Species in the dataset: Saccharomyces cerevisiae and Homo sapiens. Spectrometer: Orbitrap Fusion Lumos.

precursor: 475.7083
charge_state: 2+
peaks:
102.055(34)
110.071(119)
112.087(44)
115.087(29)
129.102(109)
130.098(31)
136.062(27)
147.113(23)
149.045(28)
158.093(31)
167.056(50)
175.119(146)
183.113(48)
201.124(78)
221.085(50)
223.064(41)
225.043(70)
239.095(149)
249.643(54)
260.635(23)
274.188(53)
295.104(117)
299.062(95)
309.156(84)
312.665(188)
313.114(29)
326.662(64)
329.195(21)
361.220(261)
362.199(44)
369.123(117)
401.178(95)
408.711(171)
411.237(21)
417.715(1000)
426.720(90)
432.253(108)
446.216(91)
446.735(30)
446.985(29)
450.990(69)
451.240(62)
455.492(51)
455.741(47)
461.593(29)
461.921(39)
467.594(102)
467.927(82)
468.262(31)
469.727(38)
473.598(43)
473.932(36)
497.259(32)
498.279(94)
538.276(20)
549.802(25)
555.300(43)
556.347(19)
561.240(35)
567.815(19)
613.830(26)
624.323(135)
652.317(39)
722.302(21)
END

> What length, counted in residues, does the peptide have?
8 amino acid residues.

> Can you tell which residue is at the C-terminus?
Arginine [R].

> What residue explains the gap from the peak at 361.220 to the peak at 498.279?
The gap equals 137.059 and corresponds to histidine (H), which has a residue mass of 137.059.

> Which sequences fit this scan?
EVS[Phospho]GHSVR (confidence 0.99)

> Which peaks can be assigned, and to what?
a1 102.055, Imm-H 110.071, Imm-R-NH3 112.087, y1-NH3 158.093, y1 175.119, a2 201.124, y4 2+ 249.643, y2 274.188, y6-H3PO4 2+ 312.665, y3 361.220, y7-H3PO4 2+ 362.199, precursor-H3PO4 2+ 426.720, y4 498.279, y5-NH3 538.276, y5 555.300, y6-H3PO4 624.323, y6 722.302

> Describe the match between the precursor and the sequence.
The calculated m/z comes out at 475.7082, for an error of +0.2 ppm.